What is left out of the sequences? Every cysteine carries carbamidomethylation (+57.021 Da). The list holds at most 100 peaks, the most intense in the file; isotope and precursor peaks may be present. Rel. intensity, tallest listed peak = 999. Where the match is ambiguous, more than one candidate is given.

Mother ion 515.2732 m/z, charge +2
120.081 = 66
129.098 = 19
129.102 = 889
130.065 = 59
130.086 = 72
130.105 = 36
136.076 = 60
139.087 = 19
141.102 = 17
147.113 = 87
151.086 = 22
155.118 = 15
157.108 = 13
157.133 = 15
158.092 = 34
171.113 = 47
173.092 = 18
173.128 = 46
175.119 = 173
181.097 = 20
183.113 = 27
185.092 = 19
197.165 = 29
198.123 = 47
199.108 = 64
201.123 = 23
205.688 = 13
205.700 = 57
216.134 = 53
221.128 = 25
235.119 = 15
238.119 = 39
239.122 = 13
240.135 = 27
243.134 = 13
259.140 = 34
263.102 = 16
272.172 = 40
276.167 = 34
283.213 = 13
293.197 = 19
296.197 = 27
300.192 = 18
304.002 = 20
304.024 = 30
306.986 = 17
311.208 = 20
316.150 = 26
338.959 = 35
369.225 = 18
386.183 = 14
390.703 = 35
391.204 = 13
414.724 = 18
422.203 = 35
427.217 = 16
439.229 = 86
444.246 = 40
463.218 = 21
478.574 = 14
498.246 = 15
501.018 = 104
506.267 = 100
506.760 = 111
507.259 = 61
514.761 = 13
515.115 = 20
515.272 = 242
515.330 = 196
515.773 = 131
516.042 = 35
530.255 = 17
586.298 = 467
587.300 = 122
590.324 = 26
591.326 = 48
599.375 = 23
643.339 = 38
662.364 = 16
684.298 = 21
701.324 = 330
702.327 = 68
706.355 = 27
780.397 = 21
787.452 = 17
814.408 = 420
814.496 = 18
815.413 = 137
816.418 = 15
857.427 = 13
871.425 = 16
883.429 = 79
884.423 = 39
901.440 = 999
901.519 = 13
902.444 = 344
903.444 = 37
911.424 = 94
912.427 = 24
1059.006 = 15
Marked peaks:
175.119  y1
276.167  y2
439.229  y3
586.298  y4
701.324  y5
814.408  y6
901.440  y7
216.134  b2
444.246  b4
157.108  y1-H2O
158.092  y1-NH3
259.140  y2-NH3
422.203  y3-NH3
684.298  y5-NH3
883.429  y7-H2O
198.123  b2-H2O
199.108  b2-NH3
311.208  b3-H2O
427.217  b4-NH3
506.267  prec-H2O++
506.760  prec-NH3++
515.272  prec++
173.128  internal-SL-CO
183.113  internal-SL-H2O
201.123  internal-SL
263.102  internal-DF
316.150  internal-SLD
463.218  internal-SLDF
120.081  F immonium
136.076  Y immonium
507.259  prec-NH3++ M+1
515.773  prec++ M+1
587.300  y4 M+1
702.327  y5 M+1
815.413  y6 M+1
816.418  y6 M+2
902.444  y7 M+1
903.444  y7 M+2
Suggested sequence: KSLDFYTR [0.99]
Modifications: none
Intensity explained: 63%
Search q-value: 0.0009
Protein's organism: Homo sapiens
Residues the ladder does not order: none

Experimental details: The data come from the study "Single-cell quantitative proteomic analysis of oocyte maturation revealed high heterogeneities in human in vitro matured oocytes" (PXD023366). The origin of the sample is Homo sapiens. Experimental condition: material: oocyte (single cell); time: germinal vesicle stage; treatment: none (immature). Peptides were generated by digestion with trypsin. The peptide ions were fragmented by HCD; the mass spectrometer was Q Exactive HF.